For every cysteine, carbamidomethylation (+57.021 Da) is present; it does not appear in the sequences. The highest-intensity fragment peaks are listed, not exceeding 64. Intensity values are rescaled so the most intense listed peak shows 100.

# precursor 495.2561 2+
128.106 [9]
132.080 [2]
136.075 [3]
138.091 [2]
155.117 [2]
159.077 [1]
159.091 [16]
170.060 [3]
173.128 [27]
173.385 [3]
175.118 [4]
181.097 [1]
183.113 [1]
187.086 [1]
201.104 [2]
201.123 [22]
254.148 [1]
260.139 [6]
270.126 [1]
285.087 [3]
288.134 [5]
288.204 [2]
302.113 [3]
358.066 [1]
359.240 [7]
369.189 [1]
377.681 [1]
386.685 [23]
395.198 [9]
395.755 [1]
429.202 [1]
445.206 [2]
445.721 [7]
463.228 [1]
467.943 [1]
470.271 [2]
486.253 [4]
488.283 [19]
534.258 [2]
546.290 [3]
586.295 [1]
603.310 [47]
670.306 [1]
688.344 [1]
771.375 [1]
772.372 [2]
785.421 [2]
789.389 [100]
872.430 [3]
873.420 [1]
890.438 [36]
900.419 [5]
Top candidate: VTWDEALR (very strong)
Chemical formula: C44H68N12O14 | Calculated mass: 988.4978 Da | Mass error: -0.1 ppm | Explained intensity: 86% | From protein: Dimethyl sulfoxide reductase DmsA (dmsA, A0A0D8FXE4) | Location: 140-147 | Protein's organism: Ferrimicrobium acidiphilum
Peaks accounted for:
159.091	imm W
173.128	a2+
175.118	y1+
183.113	b2-H2O+
201.123	b2+
260.139	int. TW-CO
270.126	int. TW-H2O
288.134	int. TW
288.204	y2+
302.113	int. WD
359.240	y3+
369.189	b3-H2O+
386.685	y6-NH3++
395.198	y6++
445.721	y7++
470.271	y4-H2O+
486.253	precursor-H2O++
488.283	y4+
603.310	y5+
771.375	y6-H2O+
789.389	y6+
872.430	y7-H2O+
890.438	y7+

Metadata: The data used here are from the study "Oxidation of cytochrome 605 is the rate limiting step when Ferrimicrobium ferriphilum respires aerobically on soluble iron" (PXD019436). The sample material stems from Ferrimicrobium acidiphilum DSM 19497. Recorded for this sample: strain: DSM 19497; material: cells. enzyme=trypsin. Recorded with HCD fragmentation (instrument: Orbitrap Fusion).